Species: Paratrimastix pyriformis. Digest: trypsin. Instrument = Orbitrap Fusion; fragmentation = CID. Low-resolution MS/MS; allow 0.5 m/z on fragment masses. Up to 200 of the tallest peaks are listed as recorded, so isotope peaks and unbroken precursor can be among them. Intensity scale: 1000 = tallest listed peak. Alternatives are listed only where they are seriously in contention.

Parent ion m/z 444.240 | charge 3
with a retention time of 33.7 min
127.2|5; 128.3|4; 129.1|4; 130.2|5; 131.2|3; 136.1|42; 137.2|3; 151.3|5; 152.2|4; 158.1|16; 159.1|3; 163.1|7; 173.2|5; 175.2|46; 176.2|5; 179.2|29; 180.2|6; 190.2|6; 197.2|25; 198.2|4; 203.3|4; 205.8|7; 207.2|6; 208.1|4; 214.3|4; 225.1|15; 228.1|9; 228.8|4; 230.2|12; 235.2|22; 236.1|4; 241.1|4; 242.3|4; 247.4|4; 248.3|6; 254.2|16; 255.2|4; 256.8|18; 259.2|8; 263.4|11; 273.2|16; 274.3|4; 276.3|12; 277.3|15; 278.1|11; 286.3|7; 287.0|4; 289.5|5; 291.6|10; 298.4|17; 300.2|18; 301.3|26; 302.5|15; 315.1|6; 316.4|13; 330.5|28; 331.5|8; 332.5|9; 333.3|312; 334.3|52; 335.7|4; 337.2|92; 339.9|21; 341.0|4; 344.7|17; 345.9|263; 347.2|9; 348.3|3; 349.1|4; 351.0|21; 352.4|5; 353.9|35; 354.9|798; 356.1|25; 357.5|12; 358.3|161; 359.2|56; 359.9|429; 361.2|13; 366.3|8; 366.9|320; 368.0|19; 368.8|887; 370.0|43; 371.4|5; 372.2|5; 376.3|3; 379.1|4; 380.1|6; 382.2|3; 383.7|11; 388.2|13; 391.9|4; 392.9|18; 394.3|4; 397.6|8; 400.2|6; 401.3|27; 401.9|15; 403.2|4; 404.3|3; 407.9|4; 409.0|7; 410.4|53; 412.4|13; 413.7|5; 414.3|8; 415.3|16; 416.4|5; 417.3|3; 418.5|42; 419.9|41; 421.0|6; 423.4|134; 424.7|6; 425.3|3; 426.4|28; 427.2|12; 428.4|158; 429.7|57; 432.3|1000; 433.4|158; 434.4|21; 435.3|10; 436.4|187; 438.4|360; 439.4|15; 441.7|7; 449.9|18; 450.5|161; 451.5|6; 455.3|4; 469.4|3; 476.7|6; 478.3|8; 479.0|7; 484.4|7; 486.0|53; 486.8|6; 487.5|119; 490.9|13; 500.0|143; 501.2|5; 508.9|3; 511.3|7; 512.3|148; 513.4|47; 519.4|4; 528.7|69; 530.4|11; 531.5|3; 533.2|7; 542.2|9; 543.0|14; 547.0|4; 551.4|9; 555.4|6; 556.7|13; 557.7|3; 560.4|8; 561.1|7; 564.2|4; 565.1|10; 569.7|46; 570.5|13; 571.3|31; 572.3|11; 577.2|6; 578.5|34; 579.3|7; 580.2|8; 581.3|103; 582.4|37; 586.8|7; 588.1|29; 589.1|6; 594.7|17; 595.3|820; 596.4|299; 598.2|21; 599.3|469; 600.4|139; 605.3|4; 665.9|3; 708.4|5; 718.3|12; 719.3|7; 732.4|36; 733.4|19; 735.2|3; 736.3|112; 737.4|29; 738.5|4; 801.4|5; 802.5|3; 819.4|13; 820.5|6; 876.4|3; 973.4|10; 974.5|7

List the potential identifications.
[TMT6plex]-QPGSHYVGTR
Conf.: near certain, 99%
Next best: n/a

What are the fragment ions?
m/z 136.1: imm(Y)
m/z 175.2: y1
m/z 333.3: y3
m/z 358.3: b1
m/z 359.2: b1 13C
m/z 359.9: b5-H2O 2+
m/z 366.9: y6 2+
m/z 368.8: b5 2+
m/z 410.4: y7 2+
m/z 432.3: y4
m/z 433.4: y4 13C
m/z 438.4: parent-H2O 3+
m/z 450.5: b6 2+
m/z 487.5: y9 2+
m/z 500.0: b7 2+
m/z 512.3: b3
m/z 513.4: b3 13C
m/z 581.3: b4-H2O
m/z 595.3: y5
m/z 596.4: y5 13C
m/z 599.3: b4
m/z 600.4: b4 13C
m/z 732.4: y6
m/z 733.4: y6 13C
m/z 736.3: b5
m/z 737.4: b5 13C

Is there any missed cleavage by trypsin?
Missed cleavages: none.